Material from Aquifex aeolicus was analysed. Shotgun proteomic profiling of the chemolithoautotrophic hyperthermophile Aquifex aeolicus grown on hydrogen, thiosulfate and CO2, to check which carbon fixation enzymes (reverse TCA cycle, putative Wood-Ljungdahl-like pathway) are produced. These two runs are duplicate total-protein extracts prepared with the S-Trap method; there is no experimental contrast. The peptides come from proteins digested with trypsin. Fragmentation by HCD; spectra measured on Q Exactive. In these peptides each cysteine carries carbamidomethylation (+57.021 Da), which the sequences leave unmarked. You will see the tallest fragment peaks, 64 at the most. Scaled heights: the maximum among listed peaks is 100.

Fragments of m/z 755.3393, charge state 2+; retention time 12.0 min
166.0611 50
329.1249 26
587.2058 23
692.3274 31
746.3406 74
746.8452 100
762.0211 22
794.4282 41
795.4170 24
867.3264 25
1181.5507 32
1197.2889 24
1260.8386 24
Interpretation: [+27.9949]-HYEEEHQEKPR
Certainty: 0.40
Alternatives: none close
Ions assigned:
166.0611 50 b1
329.1249 26 b2
587.2058 23 b4
692.3274 31 ?
746.3406 74 parent-18(2+)
746.8452 100 parent-18(2+) iso1
762.0211 22 ?
794.4282 41 y6
795.4170 24 ?
867.3264 25 ?
1181.5507 32 y9
1197.2889 24 ?
1260.8386 24 ?